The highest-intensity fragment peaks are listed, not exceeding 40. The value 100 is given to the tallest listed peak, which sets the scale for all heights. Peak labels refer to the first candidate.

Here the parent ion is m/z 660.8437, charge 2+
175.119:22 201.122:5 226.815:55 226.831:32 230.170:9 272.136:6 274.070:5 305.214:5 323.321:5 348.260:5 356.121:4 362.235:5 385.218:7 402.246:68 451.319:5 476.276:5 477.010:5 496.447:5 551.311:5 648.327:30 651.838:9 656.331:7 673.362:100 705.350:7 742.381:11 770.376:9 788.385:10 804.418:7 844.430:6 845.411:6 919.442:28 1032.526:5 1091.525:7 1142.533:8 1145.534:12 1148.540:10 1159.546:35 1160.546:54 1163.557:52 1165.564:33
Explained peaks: y1 = 175.12 | y3 = 402.25 | y6 = 673.36 | y7 = 788.39 | y8 = 845.41 | b1 = 362.24 | b2 = 476.28 | b4 = 648.33 | b5 = 705.35 | b6 = 804.42 | b7 = 919.44 | b8 = 1032.53 | y2-NH3 = 272.14 | y3-NH3 = 385.22 | y6-NH3 = 656.33 | y7-H2O = 770.38 | p-H2O++ = 651.84 | tag ion = 305.21
Possible peptides: {"[TMTpro]-GNGN[Deamidated]GVDLNR": "99%"}
Elemental formula: C47[13C]7H90N16[15N]2O20 | Calculated mass: 1319.6754 Da | Intensity explained: 48% | Protein match: Putative carboxypeptidase (Bd1776, Q6MM67) | Position in protein: 78-87 | Organism: Bdellovibrio bacteriovorus | Precursor neutral mass: 1319.673 Da | Order taken from the database: none

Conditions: Peptides were produced with trypsin as the protease. MS/MS acquired on Orbitrap Fusion Lumos.